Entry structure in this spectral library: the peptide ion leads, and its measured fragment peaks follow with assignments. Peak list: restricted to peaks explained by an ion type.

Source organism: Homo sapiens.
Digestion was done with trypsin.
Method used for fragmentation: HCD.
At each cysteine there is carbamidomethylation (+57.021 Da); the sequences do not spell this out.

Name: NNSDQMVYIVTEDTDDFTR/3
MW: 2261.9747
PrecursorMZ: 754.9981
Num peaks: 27
102.055 15 Imm-E
120.081 100 Imm-F
136.075 88 Imm-Y
173.128 16 int VT-CO
175.119 31 y(1)
185.164 32 int IV-CO
189.086 6 int DT-CO
201.123 19 int VT
203.103 19 int TE-CO
213.159 20 int IV
217.082 25 int DT
229.093 15 b(2)
231.097 23 int TE
245.076 8 int ED
276.167 16 y(2)
375.131 6 int DQM
423.235 35 y(3)
538.263 26 y(4)
559.204 6 b(5)
653.286 8 y(5)
690.251 13 b(6)
772.291 15 b(7)-NH3
869.362 37 y(7)
935.349 7 b(8)-NH3
952.376 7 b(8)
1099.449 57 y(9)
1198.502 25 y(10)
Estimated confidence: 0.99

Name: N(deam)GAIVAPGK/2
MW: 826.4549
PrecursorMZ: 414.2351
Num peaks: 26
129.066 3 int GA
129.102 6 y(1)-H2O
130.086 4 y(1)-NH3
145.061 14 a(2)
147.113 8 y(1)
157.134 15 int AI-CO
169.097 3 int AP
173.056 44 b(2)
185.128 9 int AI
185.165 5 int IV-CO
204.134 8 y(2)
213.160 4 int IV
216.098 15 a(3)
244.093 63 b(3)
283.176 5 y(3)-H2O
292.692 5 y(6)++
301.187 100 y(3)
329.182 15 a(4)
339.166 4 b(4)-H2O
354.213 3 y(4)-H2O
357.177 12 b(4)
372.224 44 y(4)
471.293 61 y(5)
584.377 27 y(6)
655.413 9 y(7)
712.436 5 y(8)
Estimated confidence: 0.99

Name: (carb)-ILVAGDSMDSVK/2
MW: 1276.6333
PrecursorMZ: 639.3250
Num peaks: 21
104.053 6 Imm-M
129.102 100 a(1)
130.087 6 y(1)-NH3
143.118 6 int VA-CO
147.113 19 y(1)
157.097 62 b(1)
171.113 4 int VA
185.165 6 int LV-CO
213.160 5 int LV
242.186 4 a(2)
244.092 5 int AGD
246.182 5 y(2)
270.181 65 b(2)
333.213 11 y(3)
369.249 8 b(3)
448.241 6 y(4)
666.312 11 y(6)
820.353 4 y(8)-H2O
838.363 15 y(8)
909.401 25 y(9)
1008.470 6 y(10)
Estimated confidence: 0.99

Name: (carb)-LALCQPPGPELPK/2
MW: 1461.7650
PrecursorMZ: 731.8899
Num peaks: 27
129.102 7 a(1)
133.043 5 Imm-C(cam)
147.113 3 y(1)
157.097 14 b(1)
157.133 4 int AL-CO
185.128 3 int AL
228.134 62 b(2)
244.165 22 y(2)
274.122 8 int LC
289.096 20 int CQ
313.224 7 a(3)
341.218 34 b(3)
345.158 8 int ALC
402.180 8 int LCQ
417.739 4 y(8)++
473.216 4 int ALCQ
501.248 4 b(4)
553.268 4 y(10)-NH3++
561.783 3 y(10)++
583.343 4 y(5)
591.313 13 int PPGPEL
640.367 5 y(6)
737.420 12 y(7)
834.471 100 y(8)
944.511 4 y(9)-H2O
945.505 12 y(9)-NH3
1122.560 15 y(10)
Estimated confidence: 0.99